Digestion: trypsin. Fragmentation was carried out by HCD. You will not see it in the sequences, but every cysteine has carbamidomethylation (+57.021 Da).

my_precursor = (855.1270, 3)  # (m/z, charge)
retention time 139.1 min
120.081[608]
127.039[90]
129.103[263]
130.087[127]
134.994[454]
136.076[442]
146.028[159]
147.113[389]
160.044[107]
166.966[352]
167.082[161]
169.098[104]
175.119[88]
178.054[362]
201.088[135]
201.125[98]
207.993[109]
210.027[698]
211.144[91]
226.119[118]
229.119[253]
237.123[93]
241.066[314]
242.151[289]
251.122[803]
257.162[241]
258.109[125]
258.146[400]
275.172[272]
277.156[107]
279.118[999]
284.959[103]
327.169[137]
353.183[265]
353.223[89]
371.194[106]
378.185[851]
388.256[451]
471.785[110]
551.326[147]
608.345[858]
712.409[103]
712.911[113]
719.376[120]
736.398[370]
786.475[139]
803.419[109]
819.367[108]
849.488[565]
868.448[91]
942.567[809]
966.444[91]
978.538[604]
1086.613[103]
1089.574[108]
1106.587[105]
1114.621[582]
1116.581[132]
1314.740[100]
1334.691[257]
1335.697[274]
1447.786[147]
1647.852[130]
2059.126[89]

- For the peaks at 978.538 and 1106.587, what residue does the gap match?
  Between the peaks lies a gap of 128.049, matching glutamine (Q), for which the residue mass is 128.059.

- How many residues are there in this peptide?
  23 residues.

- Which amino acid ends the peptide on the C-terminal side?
  Lysine (K)

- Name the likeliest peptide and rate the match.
  MFVVTGPALAEIDLQELQGYLQK (confidence 99%)

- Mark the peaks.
  147.113 y1 +K
275.172 y2 +Q
388.256 y3 +L
551.326 y4 +Y
608.345 y5 +G
736.398 y6 +Q
849.488 y7 +L
978.538 y8 +E
1106.587 y9 +Q
1334.691 y11 +DL
1447.786 y12 +I
1647.852 y14 +AE
279.118 b2 +MF
378.185 b3 +V
803.419 b8
1116.581 b11 +LAE
129.103 y1-H2O
130.087 y1-NH3
257.162 y2-H2O
258.146 y2-NH3
719.376 y6-NH3
1089.574 y9-NH3
251.122 a2
169.098 internal PA
201.088 internal AE
201.125 internal VT
226.119 internal GPA
229.119 internal ID
242.151 internal LQ
258.109 internal QE
277.156 internal YL
327.169 internal TGPA
353.183 internal LQE-H2O
371.194 internal LQE
120.081 Imm-F
136.076 Imm-Y
1335.697 y11 isotope

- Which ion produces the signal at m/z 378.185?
  The peak at m/z 378.185 is assigned to b3, which represents the first 3 residues (MFV), charge 1+.